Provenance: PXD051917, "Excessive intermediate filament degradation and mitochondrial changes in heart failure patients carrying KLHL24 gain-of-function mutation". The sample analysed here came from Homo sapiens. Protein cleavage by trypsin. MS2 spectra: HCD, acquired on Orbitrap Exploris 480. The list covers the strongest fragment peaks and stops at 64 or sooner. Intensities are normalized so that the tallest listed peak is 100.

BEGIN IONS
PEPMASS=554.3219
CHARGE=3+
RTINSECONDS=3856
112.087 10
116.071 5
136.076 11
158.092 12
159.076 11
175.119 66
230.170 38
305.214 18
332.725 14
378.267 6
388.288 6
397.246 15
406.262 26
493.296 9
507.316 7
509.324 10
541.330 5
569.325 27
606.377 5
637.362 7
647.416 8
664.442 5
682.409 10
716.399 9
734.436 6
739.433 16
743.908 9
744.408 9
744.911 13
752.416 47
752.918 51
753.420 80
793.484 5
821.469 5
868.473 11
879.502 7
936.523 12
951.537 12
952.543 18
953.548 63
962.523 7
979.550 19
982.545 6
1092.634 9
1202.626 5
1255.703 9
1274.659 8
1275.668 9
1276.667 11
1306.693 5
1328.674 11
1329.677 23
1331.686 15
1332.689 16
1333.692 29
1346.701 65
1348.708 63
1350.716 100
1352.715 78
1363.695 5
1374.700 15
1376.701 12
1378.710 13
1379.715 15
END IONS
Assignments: y1 175.119; y3 664.442; y3++ 332.725; y4 793.484; y4++ 397.246; y6 979.550; y7 1092.634; y8 1255.703; b1 406.262; b2 569.325; b3 682.409; b4 739.433; b5 868.473; y1-NH3 158.092; y3-NH3 647.416; y6-NH3 962.523; a1 378.267; a2 541.330; imm R-NH3 112.087; imm Y 136.076; cleaved tag 305.214
Call: [+304.2071]-TYLGEEGK[+304.2071]R (99%)
PTMs: a TMTpro tag on the N-terminus and a TMTpro tag on K8
Elemental formula: C61[13C]14H123N15[15N]4O22
Theoretical neutral mass: 1659.9441 Da
Precursor error: -0.1 ppm
Intensity explained: 25%
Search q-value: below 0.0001
From protein: N-terminal Xaa-Pro-Lys N-methyltransferase 1 (NTMT1, Q9BV86)
Stretches of unproven order: G7-K8